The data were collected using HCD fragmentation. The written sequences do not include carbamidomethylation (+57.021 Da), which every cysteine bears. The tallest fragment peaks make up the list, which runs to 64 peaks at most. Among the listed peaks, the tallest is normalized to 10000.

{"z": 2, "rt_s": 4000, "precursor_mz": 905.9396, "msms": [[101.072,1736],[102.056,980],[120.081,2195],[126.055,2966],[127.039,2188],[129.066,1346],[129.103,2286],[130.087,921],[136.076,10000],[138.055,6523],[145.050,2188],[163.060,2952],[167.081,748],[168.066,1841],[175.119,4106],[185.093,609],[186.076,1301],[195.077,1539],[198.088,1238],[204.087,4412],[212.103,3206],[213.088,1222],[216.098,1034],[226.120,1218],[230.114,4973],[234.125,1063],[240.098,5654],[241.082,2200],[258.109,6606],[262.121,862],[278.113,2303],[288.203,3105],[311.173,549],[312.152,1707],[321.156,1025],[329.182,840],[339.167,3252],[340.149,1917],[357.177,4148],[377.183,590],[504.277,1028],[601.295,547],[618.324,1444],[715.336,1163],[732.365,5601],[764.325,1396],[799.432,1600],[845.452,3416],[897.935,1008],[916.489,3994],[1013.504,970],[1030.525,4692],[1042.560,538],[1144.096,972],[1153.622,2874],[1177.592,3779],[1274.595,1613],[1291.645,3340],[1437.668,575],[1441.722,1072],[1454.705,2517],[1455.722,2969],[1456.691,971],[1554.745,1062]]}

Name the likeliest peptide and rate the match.
QEVYNFNAINNSEIR (secure)

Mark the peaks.
a1	101.072
immonium E	102.056
immonium F	120.081
immonium Y	136.076
y1	175.119
a2	230.114
int. NF-CO	234.125
b2-H2O	240.098
b2-NH3	241.082
b2	258.109
int. NF	262.121
int. YN	278.113
y2	288.203
a3	329.182
b3-H2O	339.167
b3-NH3	340.149
b3	357.177
int. VYN	377.183
y4	504.277
y5-NH3	601.295
y5	618.324
y6-NH3	715.336
y6	732.365
b6-NH3	764.325
y7	845.452
y8	916.489
y9-NH3	1013.504
y9	1030.525
y10	1177.592
y11-NH3	1274.595
y11	1291.645
y12-NH3	1437.668
y12	1454.705

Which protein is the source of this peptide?
Leukotriene A-4 hydrolase (LTA4H, P09960), residues 522 to 536.

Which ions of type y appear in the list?
y1, y2, y4, y5, y6, y7, y8, y9, y10, y11 and y12.

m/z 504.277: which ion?
The ion y4 accounts for m/z 504.277: the last 4 residues (SEIR), charge 1+.